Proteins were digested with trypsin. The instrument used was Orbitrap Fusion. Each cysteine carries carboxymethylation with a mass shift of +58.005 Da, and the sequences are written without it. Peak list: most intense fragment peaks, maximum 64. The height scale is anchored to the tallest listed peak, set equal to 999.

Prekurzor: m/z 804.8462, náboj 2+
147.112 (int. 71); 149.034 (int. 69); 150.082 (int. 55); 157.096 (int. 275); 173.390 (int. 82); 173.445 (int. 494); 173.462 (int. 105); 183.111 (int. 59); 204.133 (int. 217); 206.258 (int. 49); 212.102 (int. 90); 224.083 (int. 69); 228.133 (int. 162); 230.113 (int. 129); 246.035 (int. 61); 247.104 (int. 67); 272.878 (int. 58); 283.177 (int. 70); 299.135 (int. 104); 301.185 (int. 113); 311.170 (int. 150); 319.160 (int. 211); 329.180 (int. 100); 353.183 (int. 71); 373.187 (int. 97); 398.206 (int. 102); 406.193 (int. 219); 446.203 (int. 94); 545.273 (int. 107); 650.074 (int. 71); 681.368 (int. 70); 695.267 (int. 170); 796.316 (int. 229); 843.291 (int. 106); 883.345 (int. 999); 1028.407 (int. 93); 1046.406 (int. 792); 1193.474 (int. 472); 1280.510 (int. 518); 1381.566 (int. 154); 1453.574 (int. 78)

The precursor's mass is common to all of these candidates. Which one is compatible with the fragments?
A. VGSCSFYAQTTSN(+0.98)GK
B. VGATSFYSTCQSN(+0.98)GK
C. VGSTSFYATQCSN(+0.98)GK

B (VGATSFYSTCQSN(+0.98)GK). In terms of matched b and y ions, the counts are 5 for A, 14 for B and 7 for C.

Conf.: 99%
Peak labels: {"y_1": 147.112, "b_2": 157.096, "y_2": 204.133, "internal-GAT-H2O": 212.102, "b_3": 228.133, "internal-GAT": 230.113, "a_4": 301.185, "b_4-H2O": 311.170, "y_3": 319.160, "b_4": 329.180, "b_5-H2O": 398.206, "y_4": 406.193, "b_6-H2O": 545.273, "y_6": 695.267, "y_7": 796.316, "y_8": 883.345, "y_9-H2O": 1028.407, "y_9": 1046.406, "y_10": 1193.474, "y_11": 1280.510, "y_12": 1381.566}